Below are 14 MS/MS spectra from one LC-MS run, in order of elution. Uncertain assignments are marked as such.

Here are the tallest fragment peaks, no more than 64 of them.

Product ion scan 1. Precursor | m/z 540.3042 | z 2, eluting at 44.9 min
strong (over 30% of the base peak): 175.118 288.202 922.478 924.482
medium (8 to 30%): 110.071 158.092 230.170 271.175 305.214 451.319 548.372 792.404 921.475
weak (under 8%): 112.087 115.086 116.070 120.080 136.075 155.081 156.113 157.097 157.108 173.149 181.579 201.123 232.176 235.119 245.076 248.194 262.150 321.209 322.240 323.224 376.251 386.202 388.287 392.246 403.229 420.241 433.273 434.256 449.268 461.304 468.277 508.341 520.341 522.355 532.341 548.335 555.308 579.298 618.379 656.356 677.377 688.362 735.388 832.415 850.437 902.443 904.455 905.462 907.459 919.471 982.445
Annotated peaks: 175.12 (y1 +R) | 288.20 (y2 +L) | 403.23 (y3 +D) | 688.36 (y6 +GVE) | 392.25 (b1 +(tmtpro)-S) | 449.27 (b2 +G) | 548.34 (b3 +V) | 677.38 (b4 +E) | 792.40 (b5 +D) | 157.11 (y1-H2O) | 158.09 (y1-NH3) | 271.18 (y2-NH3) | 386.20 (y3-NH3) | 520.34 (a3) | 157.10 (int. GV) | 245.08 (int. ED) | 112.09 (imm(R-NH3)) | 305.21 (cleaved tag)
First choice: (tmtpro)-SGVEDLR
Confidence: 98%
PTMs: a TMTpro tag on the N-terminus
Formula: C39[13C]7H79N11[15N]2O16
Error: -0.4 ppm
Explained intensity: 47%

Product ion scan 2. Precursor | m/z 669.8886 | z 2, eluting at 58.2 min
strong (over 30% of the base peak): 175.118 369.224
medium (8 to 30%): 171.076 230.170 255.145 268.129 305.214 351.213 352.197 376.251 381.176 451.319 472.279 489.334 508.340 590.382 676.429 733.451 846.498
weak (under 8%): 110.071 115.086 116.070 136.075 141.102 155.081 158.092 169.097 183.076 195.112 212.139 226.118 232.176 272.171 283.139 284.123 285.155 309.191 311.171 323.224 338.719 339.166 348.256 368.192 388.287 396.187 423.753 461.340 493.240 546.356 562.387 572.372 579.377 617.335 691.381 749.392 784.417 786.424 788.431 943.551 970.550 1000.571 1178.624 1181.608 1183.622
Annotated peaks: 175.12 (y1 +R) | 272.17 (y2 +P) | 369.22 (y3 +P) | 749.39 (y7) | 376.25 (b1 +(tmtpro)-A) | 489.33 (b2 +L) | 590.38 (b3 +T) | 970.55 (b7) | 158.09 (y1-NH3) | 255.15 (y2-NH3) | 351.21 (y3-H2O) | 352.20 (y3-NH3) | 572.37 (b3-H2O) | 348.26 (a1) | 461.34 (a2) | 562.39 (a3) | 141.10 (int. PA-CO) | 169.10 (int. PA) | 195.11 (int. PP) | 284.12 (int. PAD) | 381.18 (int. PPAD) | 305.21 (cleaved tag)
First choice: (tmtpro)-ALTPPADPPR
Confidence: 99%
PTMs: a TMTpro tag on the N-terminus
Formula: C54[13C]7H100N14[15N]2O17
Error: -0.1 ppm
Explained intensity: 55%

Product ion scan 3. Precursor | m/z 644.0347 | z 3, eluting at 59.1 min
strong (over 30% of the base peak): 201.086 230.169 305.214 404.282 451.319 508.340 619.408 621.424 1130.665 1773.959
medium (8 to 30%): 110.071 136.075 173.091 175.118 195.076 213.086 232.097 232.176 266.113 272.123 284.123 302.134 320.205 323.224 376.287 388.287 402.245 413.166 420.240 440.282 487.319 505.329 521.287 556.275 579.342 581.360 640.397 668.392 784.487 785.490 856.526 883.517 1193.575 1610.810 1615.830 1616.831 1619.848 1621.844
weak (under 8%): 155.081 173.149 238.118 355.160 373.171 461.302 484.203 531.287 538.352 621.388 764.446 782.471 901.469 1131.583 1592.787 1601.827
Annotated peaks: 175.12 (y1 +R) | 402.25 (y4 +GAV) | 531.29 (y5 +E) | 901.47 (y8 +QIE) | 1193.58 (y10 +YE) | 579.34 (b4++) | 136.08 (imm(Y)) | 305.21 (cleaved tag)
First choice: (tmtpro)-K(tmtpro)YEQIEEGAVR
Confidence: 90%
PTMs: a TMTpro tag on the N-terminus and a TMTpro tag on K1
Formula: C73[13C]14H142N18[15N]4O26
Error: +0.3 ppm
Explained intensity: 12%

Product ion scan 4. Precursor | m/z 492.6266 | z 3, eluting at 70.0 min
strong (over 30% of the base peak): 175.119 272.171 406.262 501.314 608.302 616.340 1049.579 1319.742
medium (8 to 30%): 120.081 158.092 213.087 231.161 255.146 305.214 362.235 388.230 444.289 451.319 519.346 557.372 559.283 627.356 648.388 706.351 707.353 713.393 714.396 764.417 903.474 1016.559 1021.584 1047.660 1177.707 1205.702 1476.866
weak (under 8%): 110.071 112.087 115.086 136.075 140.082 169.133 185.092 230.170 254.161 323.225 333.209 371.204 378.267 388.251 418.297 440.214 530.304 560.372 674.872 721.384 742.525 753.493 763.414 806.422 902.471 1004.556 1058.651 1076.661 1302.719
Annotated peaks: 175.12 (y1 +R) | 272.17 (y2 +P) | 559.28 (y5 +GTE) | 706.35 (y6 +F) | 902.47 (y8 +PV) | 231.16 (b1++ +(tmtpro)-R) | 158.09 (y1-NH3) | 254.16 (y2-H2O) | 255.15 (y2-NH3) | 557.37 (b2-NH3) | 753.49 (b4-NH3) | 112.09 (imm(R-NH3)) | 120.08 (imm(F)) | 305.21 (cleaved tag)
First choice: (tmtpro)-RLPVFGTEPR
Confidence: 99%
PTMs: a TMTpro tag on the N-terminus
Formula: C61[13C]7H111N17[15N]2O17
Error: -0.1 ppm
Explained intensity: 28%

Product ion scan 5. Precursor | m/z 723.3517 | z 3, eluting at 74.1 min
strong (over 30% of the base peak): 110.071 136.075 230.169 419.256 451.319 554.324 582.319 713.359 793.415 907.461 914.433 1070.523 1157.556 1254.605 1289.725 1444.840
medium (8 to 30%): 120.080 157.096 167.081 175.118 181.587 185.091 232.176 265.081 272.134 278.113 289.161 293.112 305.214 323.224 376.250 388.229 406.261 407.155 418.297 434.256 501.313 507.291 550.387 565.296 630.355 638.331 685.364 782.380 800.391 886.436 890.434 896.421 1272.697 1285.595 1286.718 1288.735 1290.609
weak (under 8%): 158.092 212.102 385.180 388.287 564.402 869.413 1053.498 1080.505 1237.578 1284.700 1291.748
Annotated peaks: 175.12 (y1 +R) | 289.16 (y2 +N) | 388.23 (y3 +V) | 501.31 (y4 +I) | 630.36 (y5 +E) | 793.42 (y6 +Y) | 907.46 (y7 +N) | 1070.52 (y8 +Y) | 1157.56 (y9 +S) | 1254.61 (y10 +P) | 419.26 (b1 +(tmtpro)-N) | 582.32 (b2 +Y) | 713.36 (b3 +M) | 800.39 (b4 +S) | 914.43 (b5 +N) | 158.09 (y1-NH3) | 272.13 (y2-NH3) | 890.43 (y7-NH3) | 1053.50 (y8-NH3) | 1237.58 (y10-NH3) | 565.30 (b2-NH3) | 782.38 (b4-H2O) | 896.42 (b5-H2O) | 1080.51 (b7-H2O) | 554.32 (a2) | 685.36 (a3) | 886.44 (a5) | 157.10 (int. PS-CO) | 167.08 (int. PS-H2O) | 185.09 (int. PS) | 212.10 (int. NP) | 278.11 (int. YN) | 293.11 (int. YE) | 407.16 (int. NYE) | 136.08 (imm(Y)) | 305.21 (cleaved tag)
First choice: (tmtpro)-NYMSNPSYNYEIVNR
Confidence: 99%
PTMs: a TMTpro tag on the N-terminus
Formula: C89[13C]7H143N23[15N]2O30S
Error: +0.2 ppm
Explained intensity: 66%

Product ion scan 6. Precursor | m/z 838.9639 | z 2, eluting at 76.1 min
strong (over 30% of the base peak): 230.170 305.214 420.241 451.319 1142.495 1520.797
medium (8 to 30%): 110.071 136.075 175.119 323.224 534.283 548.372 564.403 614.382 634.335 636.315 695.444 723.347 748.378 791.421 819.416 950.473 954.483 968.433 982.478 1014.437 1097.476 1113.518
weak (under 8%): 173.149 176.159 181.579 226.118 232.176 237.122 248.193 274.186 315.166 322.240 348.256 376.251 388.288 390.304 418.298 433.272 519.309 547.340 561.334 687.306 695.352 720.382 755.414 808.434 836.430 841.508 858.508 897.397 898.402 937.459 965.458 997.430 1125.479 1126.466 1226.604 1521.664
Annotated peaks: 451.32 (y1 +K(tmtpro)) | 564.40 (y2 +I) | 695.44 (y3 +M) | 858.51 (y4 +Y) | 420.24 (b1 +(tmtpro)-D) | 519.31 (b2 +V) | 634.34 (b3 +D) | 748.38 (b4 +N) | 819.42 (b5 +A) | 982.48 (b6 +Y) | 1113.52 (b7 +M) | 1226.60 (b8 +I) | 965.46 (b6-NH3) | 720.38 (a4) | 791.42 (a5) | 954.48 (a6) | 136.08 (imm(Y)) | 305.21 (cleaved tag)
First choice: (tmtpro)-DVDNAYMIK(tmtpro)
Confidence: 99%
PTMs: a TMTpro tag on the N-terminus and a TMTpro tag on K9
Formula: C62[13C]14H123N13[15N]4O22S
Error: +1.9 ppm
Explained intensity: 37%
Likely interfering peptide: (tmtpro)-DTDSINLYK(tmtpro), charge 2, m/z 838.97; its peaks: 614.38 (y2) | 636.32 (b3) | 723.35 (b4) | 836.43 (b5) | 841.51 (y4) | 950.47 (b6)

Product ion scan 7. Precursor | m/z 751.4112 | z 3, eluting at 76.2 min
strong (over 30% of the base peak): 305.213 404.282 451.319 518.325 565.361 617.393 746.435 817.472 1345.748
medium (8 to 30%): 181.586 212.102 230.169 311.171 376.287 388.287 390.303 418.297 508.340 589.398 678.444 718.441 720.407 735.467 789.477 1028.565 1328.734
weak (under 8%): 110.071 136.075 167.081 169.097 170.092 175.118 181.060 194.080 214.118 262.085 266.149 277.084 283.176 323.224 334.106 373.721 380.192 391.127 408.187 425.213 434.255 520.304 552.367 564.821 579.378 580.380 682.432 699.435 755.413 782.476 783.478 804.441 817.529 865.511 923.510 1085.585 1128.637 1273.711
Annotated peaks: 451.32 (y1 +K(tmtpro)) | 508.34 (y2 +G) | 565.36 (y3 +G) | 678.44 (y4 +L) | 735.47 (y5 +G) | 404.28 (b1 +(tmtpro)-V) | 518.33 (b2 +N) | 617.39 (b3 +V) | 746.44 (b4 +E) | 817.47 (b5 +A) | 1028.57 (b7 +PN) | 718.44 (y5-NH3) | 376.29 (a1) | 589.40 (a3) | 789.48 (a5) | 169.10 (int. AP) | 212.10 (int. PN) | 214.12 (int. NV) | 262.09 (int. NM(ox)) | 277.08 (int. M(ox)E) | 311.17 (int. PNV) | 334.11 (int. M(ox)EG) | 391.13 (int. NM(ox)E) | 425.21 (int. PNVN) | 305.21 (cleaved tag)
First choice: (tmtpro)-VNVEAPNVNM(ox)EGLGGK(tmtpro)
Confidence: 99%
PTMs: a TMTpro tag on the N-terminus, oxidation on M10 and a TMTpro tag on K16
Formula: C84[13C]14H164N22[15N]4O31S
Error: -0.4 ppm
Explained intensity: 67%

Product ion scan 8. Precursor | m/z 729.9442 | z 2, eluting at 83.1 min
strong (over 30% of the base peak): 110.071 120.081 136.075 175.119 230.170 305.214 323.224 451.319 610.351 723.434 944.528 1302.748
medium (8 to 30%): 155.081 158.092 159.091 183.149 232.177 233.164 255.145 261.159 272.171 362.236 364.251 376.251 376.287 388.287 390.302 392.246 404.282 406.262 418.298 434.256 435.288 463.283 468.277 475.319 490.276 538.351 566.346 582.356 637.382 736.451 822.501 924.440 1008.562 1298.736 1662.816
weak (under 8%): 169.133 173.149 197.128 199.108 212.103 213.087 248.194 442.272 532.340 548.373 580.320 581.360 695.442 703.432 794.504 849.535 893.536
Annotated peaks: 451.32 (y1 +K(tmtpro)) | 566.35 (y2 +D) | 637.38 (y3 +A) | 736.45 (y4 +V) | 376.25 (b1 +(tmtpro)-A) | 475.32 (b2 +V) | 723.43 (b4 +FT) | 822.50 (b5 +V) | 893.54 (b6 +A) | 1008.56 (b7 +D) | 695.44 (a4) | 794.50 (a5) | 120.08 (imm(F)) | 305.21 (cleaved tag)
First choice: (tmtpro)-AVFTVADK(tmtpro)
Confidence: 60%
Close rivals: (tmtpro)-AVFTVDAK(tmtpro), probability 15%
The peaks leave doubt about the order of one residue pair.

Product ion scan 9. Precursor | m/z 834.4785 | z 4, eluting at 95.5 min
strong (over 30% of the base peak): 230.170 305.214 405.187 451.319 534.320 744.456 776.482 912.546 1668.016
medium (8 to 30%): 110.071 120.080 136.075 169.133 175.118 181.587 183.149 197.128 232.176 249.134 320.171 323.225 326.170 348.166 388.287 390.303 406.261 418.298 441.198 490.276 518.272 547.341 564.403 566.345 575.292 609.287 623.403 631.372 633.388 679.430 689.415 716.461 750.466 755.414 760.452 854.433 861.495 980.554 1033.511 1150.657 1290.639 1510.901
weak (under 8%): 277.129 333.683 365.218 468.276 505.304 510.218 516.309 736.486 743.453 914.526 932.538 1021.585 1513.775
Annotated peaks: 451.32 (y1 +K(tmtpro)) | 564.40 (y2 +L) | 679.43 (y3 +D) | 776.48 (y4 +P) | 406.26 (b1 +(tmtpro)-T) | 534.32 (b2 +Q) | 631.37 (b3 +P) | 744.46 (b4 +I) | 912.55 (b6 +PA) | 516.31 (b2-H2O) | 716.46 (a4) | 326.17 (int. PVE) | 365.22 (int. PAPV) | 441.20 (int. PVED) | 609.29 (int. PAPVED) | 633.39 (int. EAK(tmtpro)) | 305.21 (cleaved tag)
First choice: (tmtpro)-TQPIPAPVEDSVSSTIEAK(tmtpro)PDLK(tmtpro)
Confidence: 90%
PTMs: a TMTpro tag on the N-terminus, a TMTpro tag on K19 and a TMTpro tag on K23
Formula: C130[13C]21H251N29[15N]6O47
Error: -0.1 ppm
Explained intensity: 44%

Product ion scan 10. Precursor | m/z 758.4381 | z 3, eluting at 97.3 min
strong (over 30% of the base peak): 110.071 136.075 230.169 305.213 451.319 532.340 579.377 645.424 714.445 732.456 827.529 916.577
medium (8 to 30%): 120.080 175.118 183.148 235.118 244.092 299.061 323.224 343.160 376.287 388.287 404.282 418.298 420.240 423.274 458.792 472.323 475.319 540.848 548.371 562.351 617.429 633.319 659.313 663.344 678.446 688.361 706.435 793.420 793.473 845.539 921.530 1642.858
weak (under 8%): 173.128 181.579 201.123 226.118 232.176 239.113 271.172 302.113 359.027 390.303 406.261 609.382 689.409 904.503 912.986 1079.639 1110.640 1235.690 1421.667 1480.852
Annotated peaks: 451.32 (y1 +K(tmtpro)) | 579.38 (y2 +Q) | 678.45 (y3 +V) | 793.47 (y4 +D) | 921.53 (y5 +Q) | 404.28 (b1 +(tmtpro)-V) | 475.32 (b2 +A) | 532.34 (b3 +G) | 645.42 (b4 +I) | 732.46 (b5 +S) | 845.54 (b6 +L) | 916.58 (b7 +A) | 1079.64 (b8 +Y) | 562.35 (y2-NH3) | 904.50 (y5-NH3) | 714.45 (b5-H2O) | 827.53 (b6-H2O) | 1235.69 (b10-H2O) | 376.29 (a1) | 617.43 (a4) | 173.13 (int. IS-CO) | 201.12 (int. IS) | 244.09 (int. QD) | 343.16 (int. VQD) | 136.08 (imm(Y)) | 305.21 (cleaved tag)
First choice: (tmtpro)-VAGISLAYSSVQDVQK(tmtpro)
Confidence: 99%
PTMs: a TMTpro tag on the N-terminus and a TMTpro tag on K16
Formula: C89[13C]14H171N21[15N]4O31
Error: +0.0 ppm
Explained intensity: 63%

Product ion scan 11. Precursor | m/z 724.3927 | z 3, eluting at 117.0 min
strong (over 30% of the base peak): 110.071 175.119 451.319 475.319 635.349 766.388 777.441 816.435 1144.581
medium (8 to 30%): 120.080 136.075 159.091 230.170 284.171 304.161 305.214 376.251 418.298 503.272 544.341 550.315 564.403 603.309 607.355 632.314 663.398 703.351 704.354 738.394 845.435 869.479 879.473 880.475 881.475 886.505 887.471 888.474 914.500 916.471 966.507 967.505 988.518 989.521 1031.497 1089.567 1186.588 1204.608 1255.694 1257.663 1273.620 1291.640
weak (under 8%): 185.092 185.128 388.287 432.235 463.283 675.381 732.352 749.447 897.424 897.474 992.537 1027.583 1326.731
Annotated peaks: 175.12 (y1 +R) | 304.16 (y2 +E) | 603.31 (y5 +AVE) | 732.35 (y6 +E) | 845.44 (y7 +L) | 916.47 (y8 +A) | 1031.50 (y9 +D) | 1144.58 (y10 +L) | 1257.66 (y11 +L) | 463.28 (b2 +(tmtpro)-SA) | 550.32 (b3 +S) | 663.40 (b4 +I) | 777.44 (b5 +N) | 914.50 (b6 +H) | 1027.58 (b7 +L) | 1255.69 (b9 +LD) | 1326.73 (b10 +A) | 897.47 (b6-NH3) | 749.45 (a5) | 886.51 (a6) | 110.07 (imm(H)) | 305.21 (cleaved tag)
First choice: (tmtpro)-SASINHLLDALEAVEER
Confidence: 99%
PTMs: a TMTpro tag on the N-terminus
Formula: C87[13C]7H156N24[15N]2O32
Error: +0.4 ppm
Explained intensity: 36%
Likely interfering peptide: (tmtpro)-AVC(cam)MLSNTTAIAEAWAR, charge 3, m/z 723.71; its peaks: 432.24 (y3) | 475.32 (b2) | 503.27 (y4) | 632.31 (y5) | 635.35 (b3) | 703.35 (y6) | 766.39 (b4) | 816.44 (y7) | 879.47 (b5) | 887.47 (y8) | 966.51 (b6) | 988.52 (y9) | 1089.57 (y10)

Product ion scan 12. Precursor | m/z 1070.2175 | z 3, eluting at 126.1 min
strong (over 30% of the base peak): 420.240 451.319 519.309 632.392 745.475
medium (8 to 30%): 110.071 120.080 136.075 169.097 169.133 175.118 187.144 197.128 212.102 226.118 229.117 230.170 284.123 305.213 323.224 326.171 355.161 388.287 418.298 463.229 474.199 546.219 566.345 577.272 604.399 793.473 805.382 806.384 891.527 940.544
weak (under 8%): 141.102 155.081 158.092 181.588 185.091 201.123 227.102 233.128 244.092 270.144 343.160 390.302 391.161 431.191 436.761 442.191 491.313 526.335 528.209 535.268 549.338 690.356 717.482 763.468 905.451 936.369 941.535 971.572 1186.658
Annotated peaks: 451.32 (y1 +K(tmtpro)) | 566.35 (y2 +D) | 793.47 (y4 +NL) | 940.54 (y5 +F) | 420.24 (b1 +(tmtpro)-D) | 519.31 (b2 +V) | 632.39 (b3 +I) | 745.48 (b4 +L) | 971.57 (b6 +PE) | 1186.66 (b8 +QS) | 491.31 (a2) | 604.40 (a3) | 717.48 (a4) | 155.08 (int. PG) | 185.09 (int. SP) | 201.12 (int. LD-CO) | 227.10 (int. PE) | 229.12 (int. LD) | 244.09 (int. NE) | 284.12 (int. PGE) | 343.16 (int. NLD) | 355.16 (int. PEQ) | 391.16 (int. FNE) | 431.19 (int. PGEF) | 442.19 (int. PEQS) | 546.22 (int. PGEFD) | 120.08 (imm(F)) | 305.21 (cleaved tag)
First choice: (tmtpro)-DVILPEQSPGEFDFNEFFNLDK(tmtpro)
Confidence: 90%
PTMs: a TMTpro tag on the N-terminus and a TMTpro tag on K22
Formula: C136[13C]14H220N28[15N]4O45
Error: +1.4 ppm
Explained intensity: 62%

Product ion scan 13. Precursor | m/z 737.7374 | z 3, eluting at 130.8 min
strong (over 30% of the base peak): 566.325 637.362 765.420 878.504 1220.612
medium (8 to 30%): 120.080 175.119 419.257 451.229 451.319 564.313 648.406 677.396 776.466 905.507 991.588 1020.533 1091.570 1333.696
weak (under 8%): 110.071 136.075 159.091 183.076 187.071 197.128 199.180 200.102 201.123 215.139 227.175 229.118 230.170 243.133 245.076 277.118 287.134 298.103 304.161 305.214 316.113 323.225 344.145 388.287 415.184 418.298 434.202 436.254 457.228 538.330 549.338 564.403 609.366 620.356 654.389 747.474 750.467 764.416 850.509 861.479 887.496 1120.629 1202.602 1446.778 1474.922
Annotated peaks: 175.12 (y1 +R) | 304.16 (y2 +E) | 451.23 (y3 +F) | 564.31 (y4 +L) | 677.40 (y5 +L) | 776.47 (y6 +V) | 905.51 (y7 +E) | 1020.53 (y8 +D) | 1091.57 (y9 +A) | 1220.61 (y10 +E) | 1333.70 (y11 +I) | 1446.78 (y12 +I) | 419.26 (b1 +(tmtpro)-N) | 566.33 (b2 +F) | 637.36 (b3 +A) | 765.42 (b4 +Q) | 878.50 (b5 +I) | 991.59 (b6 +I) | 1120.63 (b7 +E) | 287.13 (y2-NH3) | 434.20 (y3-NH3) | 887.50 (y7-H2O) | 1202.60 (y10-H2O) | 861.48 (b5-NH3) | 538.33 (a2) | 609.37 (a3) | 850.51 (a5) | 187.07 (int. AD) | 199.18 (int. II-CO) | 200.10 (int. AQ) | 201.12 (int. EV-CO) | 215.14 (int. IE-CO) | 227.18 (int. II) | 229.12 (int. EV) | 243.13 (int. IE) | 245.08 (int. DE) | 277.12 (int. FE) | 298.10 (int. EAD-H2O) | 316.11 (int. EAD) | 344.15 (int. DEV) | 415.18 (int. ADEV) | 457.23 (int. DEVL) | 120.08 (imm(F)) | 305.21 (cleaved tag)
First choice: (tmtpro)-NFAQIIEADEVLLFER
Confidence: 99%
PTMs: a TMTpro tag on the N-terminus
Formula: C95[13C]7H160N22[15N]2O30
Error: -0.2 ppm
Explained intensity: 86%

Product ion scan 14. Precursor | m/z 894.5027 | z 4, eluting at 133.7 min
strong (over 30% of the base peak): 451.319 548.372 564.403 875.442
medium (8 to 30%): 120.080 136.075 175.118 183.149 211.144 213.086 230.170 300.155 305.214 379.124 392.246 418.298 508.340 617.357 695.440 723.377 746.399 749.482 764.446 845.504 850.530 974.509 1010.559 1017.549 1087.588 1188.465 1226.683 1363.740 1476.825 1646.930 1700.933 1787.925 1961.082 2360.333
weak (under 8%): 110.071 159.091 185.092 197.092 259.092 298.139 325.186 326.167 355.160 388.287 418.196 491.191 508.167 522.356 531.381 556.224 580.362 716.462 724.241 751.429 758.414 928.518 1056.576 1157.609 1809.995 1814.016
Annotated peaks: 175.12 (y1 +R) | 758.41 (y6) | 928.52 (y8 +AV) | 1056.58 (y9 +Q) | 1226.68 (y11 +GL) | 1363.74 (y12 +H) | 1476.83 (y13 +L) | 1646.93 (y15 +GL) | 1810.00 (y16 +Y) | 2360.33 (y21) | 392.25 (b1 +(tmtpro)-S) | 617.36 (b3 +PQ) | 746.40 (b4 +E) | 875.44 (b5 +E) | 974.51 (b6 +V) | 1087.59 (b7 +L) | 1700.93 (b28++) | 1010.56 (y18-NH3++) | 355.16 (int. PQE) | 110.07 (imm(H)) | 136.08 (imm(Y)) | 305.21 (cleaved tag)
First choice: (tmtpro)-SPQEEVLQPLINLYGLLHGLQAVVVQQER
Confidence: 99%
PTMs: a TMTpro tag on the N-terminus
Formula: C155[13C]7H265N41[15N]2O47
Error: -0.7 ppm
Explained intensity: 39%

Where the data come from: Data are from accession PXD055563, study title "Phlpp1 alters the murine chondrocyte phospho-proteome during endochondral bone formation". Species sampled: Mus musculus. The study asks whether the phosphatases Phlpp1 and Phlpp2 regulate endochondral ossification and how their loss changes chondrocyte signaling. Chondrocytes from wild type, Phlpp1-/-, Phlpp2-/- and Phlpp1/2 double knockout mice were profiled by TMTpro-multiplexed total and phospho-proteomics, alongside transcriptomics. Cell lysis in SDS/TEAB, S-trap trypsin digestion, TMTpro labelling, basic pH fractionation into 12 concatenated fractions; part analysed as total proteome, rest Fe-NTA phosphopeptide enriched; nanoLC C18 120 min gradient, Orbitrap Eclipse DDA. Experimental condition: material: chondrocytes; extract: total protein (unenriched); fraction: 02. The protease used was trypsin.